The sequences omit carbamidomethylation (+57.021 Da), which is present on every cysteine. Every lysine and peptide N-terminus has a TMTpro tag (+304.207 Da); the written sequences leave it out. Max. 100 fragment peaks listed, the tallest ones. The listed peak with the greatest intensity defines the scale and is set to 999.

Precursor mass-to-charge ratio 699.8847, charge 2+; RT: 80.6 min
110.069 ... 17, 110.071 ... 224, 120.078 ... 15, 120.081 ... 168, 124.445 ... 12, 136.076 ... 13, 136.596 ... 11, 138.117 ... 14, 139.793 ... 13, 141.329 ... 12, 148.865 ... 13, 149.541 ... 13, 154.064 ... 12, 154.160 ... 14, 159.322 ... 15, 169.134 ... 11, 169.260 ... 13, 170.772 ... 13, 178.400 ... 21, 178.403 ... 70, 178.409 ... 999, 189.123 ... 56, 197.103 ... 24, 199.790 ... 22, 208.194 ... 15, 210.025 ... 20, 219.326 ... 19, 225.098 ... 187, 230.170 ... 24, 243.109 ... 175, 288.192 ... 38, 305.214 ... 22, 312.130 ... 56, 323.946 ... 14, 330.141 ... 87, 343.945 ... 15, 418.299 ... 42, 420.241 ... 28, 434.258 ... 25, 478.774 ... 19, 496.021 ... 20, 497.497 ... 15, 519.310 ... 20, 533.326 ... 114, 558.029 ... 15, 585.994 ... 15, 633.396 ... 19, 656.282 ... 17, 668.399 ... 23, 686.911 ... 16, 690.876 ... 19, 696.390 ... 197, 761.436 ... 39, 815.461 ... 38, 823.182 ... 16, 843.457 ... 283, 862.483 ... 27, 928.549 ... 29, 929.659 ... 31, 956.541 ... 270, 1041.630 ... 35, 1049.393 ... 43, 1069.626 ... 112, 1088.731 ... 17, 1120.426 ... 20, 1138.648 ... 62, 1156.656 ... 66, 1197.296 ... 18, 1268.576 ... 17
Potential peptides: {"LDYFLLSHS": 0.99}
Modified residues: only the fixed ones; Matched intensity: 53%; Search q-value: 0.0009; Specificity: one end was not made by the enzyme
Assignments: y2 at 243.11, y3 at 330.14, b1 at 418.30, b2 at 533.33, b3 at 696.39, b4 at 843.46, b5 at 956.54, b6 at 1069.63, b7 at 1156.66, y2-H2O at 225.10, y3-H2O at 312.13, b7-H2O at 1138.65, a3 at 668.40, a4 at 815.46, a5 at 928.55, a6 at 1041.63, prec-H2O++ at 690.88, immonium H at 110.07, immonium F at 120.08, immonium Y at 136.08, cleaved tag at 305.21

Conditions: The sample was obtained from Homo sapiens. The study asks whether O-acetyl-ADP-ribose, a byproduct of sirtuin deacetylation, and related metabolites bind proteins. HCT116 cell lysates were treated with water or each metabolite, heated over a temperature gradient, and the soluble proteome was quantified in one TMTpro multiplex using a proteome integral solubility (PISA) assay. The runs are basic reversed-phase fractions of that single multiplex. The sample: strain: HCT116; material: cell lysate; extract: soluble fraction after 48-58 °C heat gradient; multiplexed treatments: water control, O-acetyl-ADP-ribose, ADP-ribose, nicotinamide, NAD, AMP (1 mM each). Digestion was done with trypsin. Acquisition: HCD on Orbitrap Fusion Lumos.